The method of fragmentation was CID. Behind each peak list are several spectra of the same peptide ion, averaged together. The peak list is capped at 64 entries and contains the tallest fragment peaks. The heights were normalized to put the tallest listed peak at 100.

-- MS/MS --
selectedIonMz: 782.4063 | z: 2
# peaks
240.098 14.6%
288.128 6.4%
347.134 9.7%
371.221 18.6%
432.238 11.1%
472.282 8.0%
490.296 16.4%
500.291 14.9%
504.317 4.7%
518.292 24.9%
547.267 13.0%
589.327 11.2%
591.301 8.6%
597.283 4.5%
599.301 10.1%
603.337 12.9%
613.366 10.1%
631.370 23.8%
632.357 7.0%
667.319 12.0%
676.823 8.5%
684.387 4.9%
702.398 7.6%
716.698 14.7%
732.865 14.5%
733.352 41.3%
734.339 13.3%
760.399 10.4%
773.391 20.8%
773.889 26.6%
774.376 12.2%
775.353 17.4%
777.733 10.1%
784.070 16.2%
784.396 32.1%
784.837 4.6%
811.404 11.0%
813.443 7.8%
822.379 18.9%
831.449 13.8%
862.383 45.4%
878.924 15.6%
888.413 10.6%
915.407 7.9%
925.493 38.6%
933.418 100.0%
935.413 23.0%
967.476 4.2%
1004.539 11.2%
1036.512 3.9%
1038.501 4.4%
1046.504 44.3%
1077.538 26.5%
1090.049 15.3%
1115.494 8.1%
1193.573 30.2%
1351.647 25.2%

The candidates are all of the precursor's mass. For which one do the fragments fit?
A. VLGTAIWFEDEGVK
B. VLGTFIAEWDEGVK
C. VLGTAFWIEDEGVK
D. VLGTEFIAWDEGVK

Choice B, VLGTFIAEWDEGVK. The number of matched b and y ions is 7 for A, 15 for B, 8 for C and 11 for D.

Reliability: 99%
Peak annotations: b(4) (371.221), y(4) (432.238), a(5) (490.296), b(5)-H2O (500.291), b(5) (518.292), y(5) (547.267), y(10)++ (597.283), b(6)-H2O (613.366), b(6) (631.370), y(12)-H2O++ (667.319), b(7)-H2O (684.387), b(7) (702.398), y(13)++ (732.865), y(6) (733.352), precursor-H2O++ (773.391), precursor-NH3++ (773.889), b(8)-H2O (813.443), b(8) (831.449), y(7) (862.383), y(8)-H2O (915.407), y(8) (933.418), y(9) (1046.504), y(10) (1193.573), y(12) (1351.647)